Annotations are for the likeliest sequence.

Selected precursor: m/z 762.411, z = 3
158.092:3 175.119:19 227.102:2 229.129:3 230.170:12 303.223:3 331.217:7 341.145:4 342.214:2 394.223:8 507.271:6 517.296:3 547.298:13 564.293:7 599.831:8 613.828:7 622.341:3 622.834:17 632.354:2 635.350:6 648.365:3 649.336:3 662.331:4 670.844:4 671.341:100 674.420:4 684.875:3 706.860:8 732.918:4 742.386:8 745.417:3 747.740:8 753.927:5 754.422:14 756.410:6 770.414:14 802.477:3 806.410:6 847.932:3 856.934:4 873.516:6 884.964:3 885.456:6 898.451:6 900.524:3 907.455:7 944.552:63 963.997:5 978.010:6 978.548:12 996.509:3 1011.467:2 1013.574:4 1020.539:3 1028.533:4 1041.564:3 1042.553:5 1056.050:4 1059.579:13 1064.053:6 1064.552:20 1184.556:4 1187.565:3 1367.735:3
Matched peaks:
175.119  y(1) +R
674.420  y(6)
802.477  y(7) +Q
873.516  y(8) +A
944.552  y(9) +A
1059.579  y(10) +N[+0.9840]
884.964  y(17)(2+)
978.010  y(18)(2+) +W
331.217  b(1) +[+229.1629]-T
517.296  b(2) +W
394.223  b(5)(2+) +GGR
507.271  b(7)(2+) +PE
564.293  b(8)(2+) +N
613.828  b(9)(2+) +V
671.341  b(10)(2+) +N[+0.9840]
706.860  b(11)(2+) +A
806.410  b(13)(2+) +AQ
856.934  b(14)(2+) +T
907.455  b(15)(2+) +T
963.997  b(16)(2+) +L
1020.539  b(17)(2+) +L
1056.050  b(18)(2+) +A
158.092  y(1)-NH3
229.129  y(2)-NH3
342.214  y(3)-NH3
1041.564  y(10)-H2O
1042.553  y(10)-NH3
770.414  b(5)-NH3
996.509  b(7)-NH3
662.331  b(10)-H2O(2+)
847.932  b(14)-H2O(2+)
898.451  b(15)-H2O(2+)
303.223  a(1)
756.410  precursor-H2O(3+)
227.102  int(PE)
341.145  int(PEN)
230.170  intact tag
Best candidate: [+229.1629]-TWGGRPENVN[+0.9840]AAQTTLLAR
Conf.: 99%
Modified residues: a TMT 6/10/11-plex tag on the N-terminus and deamidation on N10; Formula: C96[13C]4H162N29[15N]O31; Calculated mass: 2284.2127 Da; Intensity explained: 68%; Bonds covered: 15 of 18; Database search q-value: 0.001; From protein: Fructose-bisphosphate aldolase 2, chloroplastic (FBA2, Q944G9); Protein's organism: Arabidopsis thaliana

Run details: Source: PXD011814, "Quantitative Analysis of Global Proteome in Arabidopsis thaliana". The sample comes from Arabidopsis thaliana. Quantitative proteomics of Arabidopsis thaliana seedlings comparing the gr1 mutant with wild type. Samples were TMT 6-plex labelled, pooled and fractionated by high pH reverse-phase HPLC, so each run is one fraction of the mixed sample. Conditions of this sample: material: seedling. enzyme=trypsin. Instrument: Q Exactive (fragmentation by HCD).